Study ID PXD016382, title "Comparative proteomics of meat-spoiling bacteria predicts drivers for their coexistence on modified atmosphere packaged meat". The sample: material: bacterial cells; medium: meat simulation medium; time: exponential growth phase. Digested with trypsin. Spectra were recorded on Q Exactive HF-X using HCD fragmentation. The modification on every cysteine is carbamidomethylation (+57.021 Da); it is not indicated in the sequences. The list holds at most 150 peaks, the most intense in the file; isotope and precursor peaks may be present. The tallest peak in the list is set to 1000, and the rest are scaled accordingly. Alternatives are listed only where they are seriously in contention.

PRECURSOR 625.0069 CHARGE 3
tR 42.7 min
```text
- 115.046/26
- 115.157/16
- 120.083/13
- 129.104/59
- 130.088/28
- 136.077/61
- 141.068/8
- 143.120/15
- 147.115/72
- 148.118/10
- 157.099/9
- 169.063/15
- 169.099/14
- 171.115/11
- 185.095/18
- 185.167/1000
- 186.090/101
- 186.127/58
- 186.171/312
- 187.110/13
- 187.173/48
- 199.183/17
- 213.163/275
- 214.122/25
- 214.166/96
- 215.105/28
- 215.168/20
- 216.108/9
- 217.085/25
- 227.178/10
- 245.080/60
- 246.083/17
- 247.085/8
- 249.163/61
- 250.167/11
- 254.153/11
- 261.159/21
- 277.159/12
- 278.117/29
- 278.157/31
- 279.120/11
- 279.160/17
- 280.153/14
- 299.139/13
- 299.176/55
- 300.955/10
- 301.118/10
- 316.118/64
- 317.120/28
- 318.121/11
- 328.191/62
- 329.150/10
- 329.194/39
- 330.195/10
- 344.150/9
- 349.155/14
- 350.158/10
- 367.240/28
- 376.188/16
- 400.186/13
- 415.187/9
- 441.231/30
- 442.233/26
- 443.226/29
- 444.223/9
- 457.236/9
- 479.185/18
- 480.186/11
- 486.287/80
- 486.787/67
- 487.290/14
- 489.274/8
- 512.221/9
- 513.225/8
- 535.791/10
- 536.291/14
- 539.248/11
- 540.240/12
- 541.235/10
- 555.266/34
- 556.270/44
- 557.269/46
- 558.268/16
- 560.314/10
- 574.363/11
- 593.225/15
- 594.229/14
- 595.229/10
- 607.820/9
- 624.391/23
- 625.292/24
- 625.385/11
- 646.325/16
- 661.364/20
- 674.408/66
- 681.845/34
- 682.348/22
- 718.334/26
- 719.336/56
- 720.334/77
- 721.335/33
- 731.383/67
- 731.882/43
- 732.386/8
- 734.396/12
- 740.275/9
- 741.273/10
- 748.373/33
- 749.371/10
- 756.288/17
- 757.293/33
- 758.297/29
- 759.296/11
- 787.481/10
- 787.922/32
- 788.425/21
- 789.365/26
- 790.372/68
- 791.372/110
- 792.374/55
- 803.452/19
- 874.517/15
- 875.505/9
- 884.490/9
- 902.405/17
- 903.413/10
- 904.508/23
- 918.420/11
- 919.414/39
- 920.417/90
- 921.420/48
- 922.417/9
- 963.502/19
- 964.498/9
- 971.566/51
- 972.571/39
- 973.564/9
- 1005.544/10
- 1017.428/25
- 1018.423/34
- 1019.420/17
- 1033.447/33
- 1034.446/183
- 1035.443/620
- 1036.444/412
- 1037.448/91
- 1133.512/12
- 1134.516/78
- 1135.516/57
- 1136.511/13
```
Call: ANLIVANDVSKPDAGFNK
Match confidence: probable, 90%
Lower-ranked matches: none close
Elemental formula: C82H133N23O27
Mass error: +13.2 ppm
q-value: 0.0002
Protein match: Coenzyme A biosynthesis bifunctional protein CoaBC (coaBC, A0AAW9JXM5)
Protein positions: 345-362
Protein's organism: Carnobacterium maltaromaticum
Explained peaks: Imm-F = 120.083, y1-H2O = 129.104, y1-NH3 = 130.088, y1 = 147.115, y1 isotope = 148.118, b2-NH3 = 169.063, b2 = 186.090, y2 = 261.159, b3 = 299.176, y5 = 536.291, y12++ = 646.325, y13++ = 681.845, y13++ isotope = 682.348, y14++ = 731.383, y14++ isotope = 731.882, y14++ 2nd isotope = 732.386, y7 = 748.373, y7 isotope = 749.371, y15++ = 787.922, y15++ isotope = 788.425, y9 = 963.502, y9 isotope = 964.498